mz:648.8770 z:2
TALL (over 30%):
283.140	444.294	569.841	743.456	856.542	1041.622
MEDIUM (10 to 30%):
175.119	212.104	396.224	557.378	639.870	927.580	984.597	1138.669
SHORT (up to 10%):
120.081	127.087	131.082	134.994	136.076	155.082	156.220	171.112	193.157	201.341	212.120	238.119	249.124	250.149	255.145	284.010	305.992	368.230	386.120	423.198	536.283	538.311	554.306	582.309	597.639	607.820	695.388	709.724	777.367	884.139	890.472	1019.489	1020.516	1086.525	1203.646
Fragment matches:
- 175.12: y1
- 444.29: y4
- 557.38: y5
- 743.46: y6
- 856.54: y7
- 927.58: y8
- 984.60: y9
- 1041.62: y10
- 1138.67: y11
- 569.84: y11++
- 238.12: b3-H2O
- 423.20: b6-H2O
- 536.28: b7-H2O
- 131.08: a2
- 639.87: p-H2O++
- 127.09: int PG-CO
- 155.08: int PG
- 171.11: int LG
- 212.10: int PGG
- 283.14: int PGGA
- 396.22: int PGGAL
- 582.31: int PGGALW
Interpretation: GTPGGALWLGVLR
Confidence in the match: 99%
Mods: none; Intensity explained: 84%

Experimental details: Biological source: Homo sapiens. Digestion was done with trypsin. Note that fragmentation was by HCD.